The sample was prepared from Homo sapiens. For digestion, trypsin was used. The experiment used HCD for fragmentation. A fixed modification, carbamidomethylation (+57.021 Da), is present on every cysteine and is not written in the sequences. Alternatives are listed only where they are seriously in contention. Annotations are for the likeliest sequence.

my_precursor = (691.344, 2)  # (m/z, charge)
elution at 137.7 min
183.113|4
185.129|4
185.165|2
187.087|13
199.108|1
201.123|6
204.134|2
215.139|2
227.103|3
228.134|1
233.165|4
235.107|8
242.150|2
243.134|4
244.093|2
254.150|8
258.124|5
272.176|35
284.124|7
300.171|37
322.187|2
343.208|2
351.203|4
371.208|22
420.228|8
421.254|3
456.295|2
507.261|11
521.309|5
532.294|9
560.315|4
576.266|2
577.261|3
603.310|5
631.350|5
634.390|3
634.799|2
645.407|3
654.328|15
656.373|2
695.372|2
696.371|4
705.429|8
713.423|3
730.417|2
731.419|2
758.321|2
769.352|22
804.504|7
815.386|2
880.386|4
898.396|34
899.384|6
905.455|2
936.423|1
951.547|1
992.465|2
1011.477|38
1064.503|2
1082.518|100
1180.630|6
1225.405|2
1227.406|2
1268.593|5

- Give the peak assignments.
  185.129 → AL internal
215.139 → LQ[Deamidated]-28 internal
235.107 → FS internal
243.134 → LQ[Deamidated] internal
258.124 → WA internal
272.176 → a2
300.171 → b2
371.208 → b3
420.228 → y3
507.261 → y4
634.799 → y10(2+)
654.328 → y5
769.352 → y6
880.386 → y7-18
898.396 → y7
1011.477 → y8
1064.503 → y9-18
1082.518 → y9
1268.593 → y10

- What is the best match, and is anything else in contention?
  1) LWALQ[Deamidated]DFSCLK - 99%

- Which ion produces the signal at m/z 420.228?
  The signal at m/z 420.228 corresponds to y3, namely the last 3 residues (CLK), charge 1+.

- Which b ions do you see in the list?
  b2 and b3.

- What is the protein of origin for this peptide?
  Transducin beta-like protein 3 (TBL3, Q12788), residues 547 to 557.